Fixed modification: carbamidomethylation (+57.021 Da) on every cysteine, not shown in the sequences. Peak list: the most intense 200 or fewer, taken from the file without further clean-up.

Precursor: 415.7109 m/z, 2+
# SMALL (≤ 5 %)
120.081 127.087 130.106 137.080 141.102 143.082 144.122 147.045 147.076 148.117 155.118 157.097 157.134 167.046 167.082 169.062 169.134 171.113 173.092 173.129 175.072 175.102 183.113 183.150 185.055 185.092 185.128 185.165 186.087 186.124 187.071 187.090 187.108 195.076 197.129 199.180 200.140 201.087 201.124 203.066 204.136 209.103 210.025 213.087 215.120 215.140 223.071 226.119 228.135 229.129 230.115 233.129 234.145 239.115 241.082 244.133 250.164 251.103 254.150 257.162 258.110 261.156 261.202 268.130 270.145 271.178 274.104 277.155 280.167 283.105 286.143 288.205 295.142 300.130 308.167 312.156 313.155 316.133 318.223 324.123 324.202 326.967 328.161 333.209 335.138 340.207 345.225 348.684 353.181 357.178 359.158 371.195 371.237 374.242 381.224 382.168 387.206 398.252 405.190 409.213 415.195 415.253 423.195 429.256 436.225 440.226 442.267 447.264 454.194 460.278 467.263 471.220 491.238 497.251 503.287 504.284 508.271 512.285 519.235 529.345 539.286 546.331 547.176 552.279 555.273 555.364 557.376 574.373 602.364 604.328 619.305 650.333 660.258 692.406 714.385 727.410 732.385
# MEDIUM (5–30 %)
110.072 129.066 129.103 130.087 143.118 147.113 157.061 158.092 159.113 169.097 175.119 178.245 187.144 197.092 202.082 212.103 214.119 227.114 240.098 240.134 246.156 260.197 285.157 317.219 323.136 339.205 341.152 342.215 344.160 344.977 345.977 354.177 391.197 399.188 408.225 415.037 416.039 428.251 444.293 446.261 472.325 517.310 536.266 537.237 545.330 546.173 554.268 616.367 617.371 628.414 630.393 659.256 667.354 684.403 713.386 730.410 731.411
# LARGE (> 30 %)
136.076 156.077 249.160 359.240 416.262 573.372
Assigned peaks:
* 156.077 = y_1
* 227.114 = y_2
* 440.226 = y_4
* 497.251 = y_5
* 554.268 = y_6
* 667.354 = y_7
* 277.155 = b_2
* 391.197 = b_4
* 209.103 = y_2-H2O
* 423.195 = y_4-NH3
* 212.103 = y_4-NH3^2+
* 537.237 = y_6-NH3
* 650.333 = y_7-NH3
* 249.160 = a_2
* 214.119 = internal GGV
* 228.135 = internal LGG
* 285.157 = internal VNA
* 328.161 = internal GGVN
* 110.072 = H immonium
* 136.076 = Y immonium
* 137.080 = Y immonium iso1
* 215.120 = internal GGV iso1
* 250.164 = a_2 iso1
* 555.273 = y_6 iso1
Call: YLGGVNAH (confidence 0.95)
PTMs: none; Monoisotopic mass: 829.4083 Da; Precursor mass error: -1.2 ppm; Backbone bonds with an ion: 6 of 7; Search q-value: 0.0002; Observed mass: 829.407 Da; Residues whose order the peaks leave open: V5-N6

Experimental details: organism=Moorella thermoacetica ATCC 39073. Digestion: trypsin. Mass spectrometer: Orbitrap Fusion Lumos. Fragmentation method: HCD.